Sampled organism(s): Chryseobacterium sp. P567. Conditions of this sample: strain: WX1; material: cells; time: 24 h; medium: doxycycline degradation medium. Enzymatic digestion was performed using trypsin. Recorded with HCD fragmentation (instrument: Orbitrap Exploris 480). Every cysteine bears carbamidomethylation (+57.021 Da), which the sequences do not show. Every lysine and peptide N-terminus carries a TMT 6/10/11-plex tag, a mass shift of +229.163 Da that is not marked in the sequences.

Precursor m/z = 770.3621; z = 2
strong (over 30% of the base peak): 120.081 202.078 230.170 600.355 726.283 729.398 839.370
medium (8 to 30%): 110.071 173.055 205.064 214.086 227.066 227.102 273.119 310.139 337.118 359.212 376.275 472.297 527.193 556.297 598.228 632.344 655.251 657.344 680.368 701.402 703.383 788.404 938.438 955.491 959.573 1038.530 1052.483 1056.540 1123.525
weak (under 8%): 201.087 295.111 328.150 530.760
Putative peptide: EIQEPETFM[Oxidation]GN - 99%
PTMs: oxidation on M9 | Elemental formula: C63[13C]4H103N14[15N]O24S | Calculated monoisotopic mass: 1538.7126 Da | Error: -1.9 ppm | Share of listed intensity explained: 52% | Bond coverage: 7 of 10 | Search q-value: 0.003 | Neutral mass: 1538.710 Da
What each peak is:
  729.398 b4
  120.081 immonium F
  600.355 b3
  230.170 tag ion
  955.491 b6
  1038.530 b7-H2O
  310.139 int. PET-H2O
  337.118 y3
  701.402 a4
  359.212 b1
  1056.540 b7
  472.297 b2
  273.119 y3-CH4SO
  173.055 y2-NH3
  328.150 int. PET